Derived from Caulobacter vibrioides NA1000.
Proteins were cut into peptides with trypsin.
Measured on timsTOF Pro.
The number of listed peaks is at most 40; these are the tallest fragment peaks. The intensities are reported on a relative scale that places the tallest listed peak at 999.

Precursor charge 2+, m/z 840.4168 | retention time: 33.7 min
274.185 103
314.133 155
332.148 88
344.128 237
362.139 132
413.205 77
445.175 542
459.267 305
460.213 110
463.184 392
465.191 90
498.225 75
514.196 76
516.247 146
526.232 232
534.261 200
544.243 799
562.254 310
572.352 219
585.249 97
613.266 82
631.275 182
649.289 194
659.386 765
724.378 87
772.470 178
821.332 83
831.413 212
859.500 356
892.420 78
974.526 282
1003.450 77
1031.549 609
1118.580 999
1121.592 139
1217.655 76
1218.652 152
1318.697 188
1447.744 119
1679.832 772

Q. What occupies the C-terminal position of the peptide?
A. R, that is, arginine.

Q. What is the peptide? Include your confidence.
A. MTETVSGDSISLGQVR [0.99]

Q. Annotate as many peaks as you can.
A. 274.185 = y2; 314.133 = TET-H2O internal; 332.148 = TET internal; 344.128 = b3-H2O; 362.139 = b3; 445.175 = b4-H2O; 459.267 = y4; 463.184 = b4; 534.261 = a5; 544.243 = b5-H2O; 562.254 = b5; 572.352 = y5; 631.275 = b6-H2O; 649.289 = b6; 659.386 = y6; 724.378 = y14++; 772.470 = y7; 821.332 = b8; 831.413 = p-H2O++; 859.500 = y8; 974.526 = y9; 1003.450 = b10-H2O; 1031.549 = y10; 1118.580 = y11; 1217.655 = y12; 1318.697 = y13; 1447.744 = y14; 1679.832 = p

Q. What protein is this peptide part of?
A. Membrane alanine aminopeptidase (CCNA_01202, A0A0H3C5Y0), residues 121 to 136.